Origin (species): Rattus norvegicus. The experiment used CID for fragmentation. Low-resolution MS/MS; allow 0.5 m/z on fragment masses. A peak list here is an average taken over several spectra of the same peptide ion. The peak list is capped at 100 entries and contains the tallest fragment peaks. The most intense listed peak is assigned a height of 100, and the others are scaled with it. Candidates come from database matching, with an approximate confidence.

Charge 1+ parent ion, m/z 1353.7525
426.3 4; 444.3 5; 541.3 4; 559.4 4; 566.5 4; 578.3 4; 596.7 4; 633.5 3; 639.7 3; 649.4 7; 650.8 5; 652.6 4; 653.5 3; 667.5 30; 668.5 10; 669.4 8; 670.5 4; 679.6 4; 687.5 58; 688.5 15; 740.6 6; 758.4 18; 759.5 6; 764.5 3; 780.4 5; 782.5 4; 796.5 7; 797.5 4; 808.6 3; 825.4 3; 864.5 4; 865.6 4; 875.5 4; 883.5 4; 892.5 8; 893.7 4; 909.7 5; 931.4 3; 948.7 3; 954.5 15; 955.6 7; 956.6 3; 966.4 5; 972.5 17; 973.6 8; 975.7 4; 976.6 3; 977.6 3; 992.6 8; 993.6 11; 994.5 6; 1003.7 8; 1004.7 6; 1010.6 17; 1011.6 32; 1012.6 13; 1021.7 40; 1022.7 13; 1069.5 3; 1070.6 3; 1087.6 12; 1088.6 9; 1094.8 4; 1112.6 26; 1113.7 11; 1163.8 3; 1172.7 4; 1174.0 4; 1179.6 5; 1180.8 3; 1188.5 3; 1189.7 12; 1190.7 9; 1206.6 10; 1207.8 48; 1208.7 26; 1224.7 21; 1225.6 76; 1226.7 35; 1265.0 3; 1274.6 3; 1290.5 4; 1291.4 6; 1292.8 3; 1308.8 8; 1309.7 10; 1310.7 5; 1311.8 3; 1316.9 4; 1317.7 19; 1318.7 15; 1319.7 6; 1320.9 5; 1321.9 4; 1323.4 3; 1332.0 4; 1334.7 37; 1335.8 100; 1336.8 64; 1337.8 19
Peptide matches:
#1 KLTGPVAPQEWK | very strong
PTMs: none
Formula: C63H100N16O17
Cleavages seen: 8 of 11
Organism: Rattus norvegicus
Residues whose order the peaks leave open: P5-V6, P8-E10
Fragment ions: 687.5: y5, 758.4: y6, 954.5: y8, 1011.6: y9, 1112.6: y10, 1225.6: y11, 667.5: b7, 1021.7: b10, 1207.8: b11, 1003.7: b10-H2O, 1189.7: b11-H2O, 993.6: y9-H2O or a10, 1335.8: precursor-H2O, 668.5: b7 iso1, 688.5: y5 iso1, 759.5: y6 iso1, 955.6: y8 iso1, 1004.7: b10-H2O iso1, 1012.6: y9 iso1, 1022.7: b10 iso1, 1113.7: y10 iso1, 1190.7: b11-H2O iso1, 1208.7: b11 iso1, 1226.7: y11 iso1